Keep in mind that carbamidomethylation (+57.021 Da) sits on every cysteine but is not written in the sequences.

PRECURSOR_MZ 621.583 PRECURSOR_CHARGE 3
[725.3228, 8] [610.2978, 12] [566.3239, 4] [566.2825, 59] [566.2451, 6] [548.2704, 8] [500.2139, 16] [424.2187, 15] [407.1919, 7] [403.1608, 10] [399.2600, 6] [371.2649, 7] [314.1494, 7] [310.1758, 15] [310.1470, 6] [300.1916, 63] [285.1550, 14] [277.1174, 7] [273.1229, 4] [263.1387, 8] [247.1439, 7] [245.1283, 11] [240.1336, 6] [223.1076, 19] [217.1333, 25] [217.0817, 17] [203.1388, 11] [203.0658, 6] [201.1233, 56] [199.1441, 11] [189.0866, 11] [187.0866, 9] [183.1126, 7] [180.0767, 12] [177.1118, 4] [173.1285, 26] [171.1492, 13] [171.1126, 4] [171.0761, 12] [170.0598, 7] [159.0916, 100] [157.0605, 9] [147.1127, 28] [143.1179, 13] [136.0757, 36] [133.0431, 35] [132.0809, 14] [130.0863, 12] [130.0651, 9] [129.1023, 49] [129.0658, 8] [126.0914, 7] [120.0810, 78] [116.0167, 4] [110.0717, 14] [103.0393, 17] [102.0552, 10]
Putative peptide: TDWPFCSDEDWNYK - 0.99
Mods: only the fixed ones; Calculated monoisotopic mass: 1861.7254 Da; Backbone bonds with an ion: 8 of 13; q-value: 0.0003; Protein match: Fibrinogen alpha chain (FGA, A0A3Q2HTG2); Location: 47-60; Protein's organism: Equus caballus; Observed mass: 1861.727 Da; Peptide ends: one end was not made by the enzyme
Annotation:
[725.3228, 8][y5] [610.2978, 12][y4] [566.3239, 4][unknown] [566.2825, 59][unknown] [566.2451, 6][unknown] [548.2704, 8][unknown] [500.2139, 16][b4] [424.2187, 15][y3] [407.1919, 7][y3-NH3] [403.1608, 10][b3] [399.2600, 6][unknown] [371.2649, 7][unknown] [314.1494, 7][unknown] [310.1758, 15][y2] [310.1470, 6][unknown] [300.1916, 63][unknown] [285.1550, 14][unknown] [277.1174, 7][unknown] [273.1229, 4][unknown] [263.1387, 8][unknown] [247.1439, 7][unknown] [245.1283, 11][unknown] [240.1336, 6][unknown] [223.1076, 19][unknown] [217.1333, 25][unknown] [217.0817, 17][b2] [203.1388, 11][unknown] [203.0658, 6][unknown] [201.1233, 56][unknown] [199.1441, 11][unknown] [189.0866, 11][a2] [187.0866, 9][unknown] [183.1126, 7][unknown] [180.0767, 12][unknown] [177.1118, 4][unknown] [173.1285, 26][unknown] [171.1492, 13][unknown] [171.1126, 4][unknown] [171.0761, 12][unknown] [170.0598, 7][unknown] [159.0916, 100][imm. W] [157.0605, 9][unknown] [147.1127, 28][y1] [143.1179, 13][unknown] [136.0757, 36][imm. Y] [133.0431, 35][imm. C(cam)] [132.0809, 14][unknown] [130.0863, 12][y1-NH3] [130.0651, 9][unknown] [129.1023, 49][y1-H2O] [129.0658, 8][unknown] [126.0914, 7][unknown] [120.0810, 78][imm. F] [116.0167, 4][unknown] [110.0717, 14][unknown] [103.0393, 17][unknown] [102.0552, 10][imm. E]

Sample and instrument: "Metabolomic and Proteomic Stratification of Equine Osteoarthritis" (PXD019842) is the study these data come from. The origin of the sample is Equus caballus. Experimental condition: material: synovial fluid; extract: ProteoMiner depleted. Proteins were proteolysed with trypsin. Recorded on Q Exactive.